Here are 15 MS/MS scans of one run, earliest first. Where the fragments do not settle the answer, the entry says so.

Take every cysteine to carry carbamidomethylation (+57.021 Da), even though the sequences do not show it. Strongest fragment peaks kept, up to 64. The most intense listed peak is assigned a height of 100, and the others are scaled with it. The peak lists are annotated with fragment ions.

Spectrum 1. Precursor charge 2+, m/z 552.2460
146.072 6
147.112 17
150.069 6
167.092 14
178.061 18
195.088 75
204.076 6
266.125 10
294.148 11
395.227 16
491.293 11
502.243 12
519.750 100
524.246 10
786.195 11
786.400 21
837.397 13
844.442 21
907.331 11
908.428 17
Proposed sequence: unknown

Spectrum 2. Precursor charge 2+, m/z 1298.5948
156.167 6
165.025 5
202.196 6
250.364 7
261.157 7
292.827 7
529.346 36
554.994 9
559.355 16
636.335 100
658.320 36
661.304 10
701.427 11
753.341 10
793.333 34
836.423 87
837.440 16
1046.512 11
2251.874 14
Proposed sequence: no confident match

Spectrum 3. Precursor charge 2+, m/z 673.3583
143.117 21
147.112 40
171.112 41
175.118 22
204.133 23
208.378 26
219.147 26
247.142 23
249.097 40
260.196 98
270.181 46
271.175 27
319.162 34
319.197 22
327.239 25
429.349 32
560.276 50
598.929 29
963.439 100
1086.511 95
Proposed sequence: no reliable match

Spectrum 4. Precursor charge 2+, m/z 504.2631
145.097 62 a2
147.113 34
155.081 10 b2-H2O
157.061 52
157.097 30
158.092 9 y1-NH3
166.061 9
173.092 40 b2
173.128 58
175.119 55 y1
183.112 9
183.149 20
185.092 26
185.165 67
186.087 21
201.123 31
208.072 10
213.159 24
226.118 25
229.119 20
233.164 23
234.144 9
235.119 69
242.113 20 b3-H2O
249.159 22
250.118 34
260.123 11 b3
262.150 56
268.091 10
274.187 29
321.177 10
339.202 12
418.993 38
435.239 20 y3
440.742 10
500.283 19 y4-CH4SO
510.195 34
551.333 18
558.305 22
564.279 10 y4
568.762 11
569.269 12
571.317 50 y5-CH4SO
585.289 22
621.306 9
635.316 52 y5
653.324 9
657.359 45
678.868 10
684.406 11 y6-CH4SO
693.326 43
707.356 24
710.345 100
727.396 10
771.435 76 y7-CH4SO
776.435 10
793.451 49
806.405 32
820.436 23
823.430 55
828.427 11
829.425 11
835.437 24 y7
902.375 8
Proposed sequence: TASLAELM(ox)R
P(correct): 90%

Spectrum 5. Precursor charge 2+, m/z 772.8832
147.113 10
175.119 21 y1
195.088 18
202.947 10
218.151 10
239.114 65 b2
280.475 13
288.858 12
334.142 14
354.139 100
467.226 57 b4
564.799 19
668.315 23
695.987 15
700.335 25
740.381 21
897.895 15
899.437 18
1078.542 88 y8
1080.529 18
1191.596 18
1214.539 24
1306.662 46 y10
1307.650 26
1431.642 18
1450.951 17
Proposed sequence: HTEVHNFIYQTR
P(correct): 60%
Could also be: something unlisted 40%

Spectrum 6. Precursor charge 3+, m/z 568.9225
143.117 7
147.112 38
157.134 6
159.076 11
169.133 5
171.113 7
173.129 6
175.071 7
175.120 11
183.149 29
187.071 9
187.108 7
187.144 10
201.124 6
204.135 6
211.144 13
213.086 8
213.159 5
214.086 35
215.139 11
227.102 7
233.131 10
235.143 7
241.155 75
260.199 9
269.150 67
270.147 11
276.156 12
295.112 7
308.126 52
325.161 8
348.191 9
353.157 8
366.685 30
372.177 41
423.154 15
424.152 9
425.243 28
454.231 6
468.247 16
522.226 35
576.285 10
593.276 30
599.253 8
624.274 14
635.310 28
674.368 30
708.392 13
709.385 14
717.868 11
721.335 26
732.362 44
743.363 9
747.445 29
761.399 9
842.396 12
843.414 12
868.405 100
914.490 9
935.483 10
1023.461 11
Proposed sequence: no peptide assigned

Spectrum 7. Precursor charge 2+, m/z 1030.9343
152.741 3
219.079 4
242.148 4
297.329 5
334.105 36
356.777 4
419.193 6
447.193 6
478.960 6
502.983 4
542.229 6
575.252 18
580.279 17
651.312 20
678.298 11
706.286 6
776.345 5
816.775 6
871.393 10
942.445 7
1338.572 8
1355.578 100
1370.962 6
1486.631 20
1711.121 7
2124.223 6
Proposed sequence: not identified

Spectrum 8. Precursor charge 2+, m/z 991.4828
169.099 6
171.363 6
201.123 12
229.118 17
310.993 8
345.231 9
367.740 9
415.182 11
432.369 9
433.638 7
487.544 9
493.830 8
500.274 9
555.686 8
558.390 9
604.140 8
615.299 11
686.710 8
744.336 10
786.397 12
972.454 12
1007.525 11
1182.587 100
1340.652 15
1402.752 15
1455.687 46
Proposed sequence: not identified

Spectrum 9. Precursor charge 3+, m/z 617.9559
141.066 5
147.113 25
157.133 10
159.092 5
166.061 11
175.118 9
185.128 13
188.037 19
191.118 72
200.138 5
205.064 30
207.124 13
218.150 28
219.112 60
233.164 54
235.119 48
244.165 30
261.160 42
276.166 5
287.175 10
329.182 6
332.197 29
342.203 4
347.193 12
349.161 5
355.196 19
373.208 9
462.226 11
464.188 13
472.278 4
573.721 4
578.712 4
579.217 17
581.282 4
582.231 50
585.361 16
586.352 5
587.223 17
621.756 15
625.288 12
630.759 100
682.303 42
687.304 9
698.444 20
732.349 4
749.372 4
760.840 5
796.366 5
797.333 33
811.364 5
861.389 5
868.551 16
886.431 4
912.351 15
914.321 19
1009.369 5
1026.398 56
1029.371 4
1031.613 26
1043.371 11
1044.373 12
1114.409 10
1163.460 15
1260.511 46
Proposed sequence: unassigned

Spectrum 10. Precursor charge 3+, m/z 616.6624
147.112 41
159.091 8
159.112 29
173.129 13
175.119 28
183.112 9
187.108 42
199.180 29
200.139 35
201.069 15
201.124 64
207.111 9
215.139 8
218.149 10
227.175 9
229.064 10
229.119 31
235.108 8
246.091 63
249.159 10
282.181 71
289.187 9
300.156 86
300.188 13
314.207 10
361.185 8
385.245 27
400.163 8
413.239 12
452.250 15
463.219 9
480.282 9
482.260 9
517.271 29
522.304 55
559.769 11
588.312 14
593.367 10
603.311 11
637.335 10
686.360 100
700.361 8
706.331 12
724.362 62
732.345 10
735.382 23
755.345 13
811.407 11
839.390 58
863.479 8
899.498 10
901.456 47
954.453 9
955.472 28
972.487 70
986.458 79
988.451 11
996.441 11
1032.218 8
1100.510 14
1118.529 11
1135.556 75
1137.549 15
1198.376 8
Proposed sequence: unidentified

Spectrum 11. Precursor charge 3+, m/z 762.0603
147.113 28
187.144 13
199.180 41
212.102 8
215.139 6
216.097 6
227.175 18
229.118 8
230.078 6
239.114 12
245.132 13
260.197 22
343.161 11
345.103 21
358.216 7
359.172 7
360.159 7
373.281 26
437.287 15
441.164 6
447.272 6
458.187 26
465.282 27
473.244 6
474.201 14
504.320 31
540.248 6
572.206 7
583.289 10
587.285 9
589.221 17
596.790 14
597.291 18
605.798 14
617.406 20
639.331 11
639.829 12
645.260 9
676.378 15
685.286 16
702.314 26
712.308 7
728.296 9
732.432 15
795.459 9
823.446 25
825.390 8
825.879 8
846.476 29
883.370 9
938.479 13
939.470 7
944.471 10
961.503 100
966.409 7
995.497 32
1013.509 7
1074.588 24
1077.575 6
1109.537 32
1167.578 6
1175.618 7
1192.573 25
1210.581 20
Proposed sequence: no peptide assigned

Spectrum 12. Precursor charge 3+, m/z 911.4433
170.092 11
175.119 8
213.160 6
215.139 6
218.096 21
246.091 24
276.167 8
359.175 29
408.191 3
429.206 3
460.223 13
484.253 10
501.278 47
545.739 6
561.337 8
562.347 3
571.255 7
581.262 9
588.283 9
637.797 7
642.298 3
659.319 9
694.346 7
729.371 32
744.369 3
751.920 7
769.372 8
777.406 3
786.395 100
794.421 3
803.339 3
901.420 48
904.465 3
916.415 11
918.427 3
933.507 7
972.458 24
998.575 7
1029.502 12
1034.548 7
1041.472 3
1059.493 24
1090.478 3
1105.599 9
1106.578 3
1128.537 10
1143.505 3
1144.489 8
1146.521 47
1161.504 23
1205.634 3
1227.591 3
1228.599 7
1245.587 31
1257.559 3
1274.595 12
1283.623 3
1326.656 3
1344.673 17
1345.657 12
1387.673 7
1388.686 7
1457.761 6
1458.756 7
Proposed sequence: none found

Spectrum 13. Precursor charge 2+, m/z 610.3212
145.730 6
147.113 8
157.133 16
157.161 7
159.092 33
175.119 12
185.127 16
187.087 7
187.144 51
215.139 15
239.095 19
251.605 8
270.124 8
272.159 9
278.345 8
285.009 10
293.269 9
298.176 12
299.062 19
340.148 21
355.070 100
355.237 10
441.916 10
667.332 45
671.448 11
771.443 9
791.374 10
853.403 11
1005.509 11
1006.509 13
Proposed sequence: none found

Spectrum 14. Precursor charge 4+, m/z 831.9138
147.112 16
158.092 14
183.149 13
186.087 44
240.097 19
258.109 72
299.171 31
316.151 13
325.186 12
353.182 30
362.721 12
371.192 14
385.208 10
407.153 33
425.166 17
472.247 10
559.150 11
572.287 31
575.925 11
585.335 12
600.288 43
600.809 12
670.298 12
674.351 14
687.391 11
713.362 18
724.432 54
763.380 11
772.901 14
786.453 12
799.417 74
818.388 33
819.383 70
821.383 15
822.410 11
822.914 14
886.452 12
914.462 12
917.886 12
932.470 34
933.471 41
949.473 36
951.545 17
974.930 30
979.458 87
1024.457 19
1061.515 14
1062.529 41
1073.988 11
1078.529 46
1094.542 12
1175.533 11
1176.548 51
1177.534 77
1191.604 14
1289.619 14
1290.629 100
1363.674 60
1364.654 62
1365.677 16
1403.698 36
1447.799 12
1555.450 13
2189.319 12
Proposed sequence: unknown

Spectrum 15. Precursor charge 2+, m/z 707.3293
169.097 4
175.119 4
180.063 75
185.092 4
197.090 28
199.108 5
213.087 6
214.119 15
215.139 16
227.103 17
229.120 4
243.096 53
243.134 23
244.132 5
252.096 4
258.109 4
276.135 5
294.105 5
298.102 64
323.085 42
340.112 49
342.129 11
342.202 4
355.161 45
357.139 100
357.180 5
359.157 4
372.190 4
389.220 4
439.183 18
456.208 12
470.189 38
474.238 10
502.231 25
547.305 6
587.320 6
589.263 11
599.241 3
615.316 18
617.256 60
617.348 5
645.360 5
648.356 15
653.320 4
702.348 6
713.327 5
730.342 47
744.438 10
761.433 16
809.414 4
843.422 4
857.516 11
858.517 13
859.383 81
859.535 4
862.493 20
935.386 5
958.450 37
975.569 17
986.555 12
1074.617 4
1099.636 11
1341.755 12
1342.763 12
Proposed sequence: unassigned

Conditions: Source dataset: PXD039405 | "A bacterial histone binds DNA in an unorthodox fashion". Conditions of this sample: organism: Bdellovibrio bacteriovorus; material: cells; extract: whole cell extract; method: Q Exactive, HCD, 120 min gradient. Peptides were generated by digestion with trypsin. Precursor fragmentation: HCD.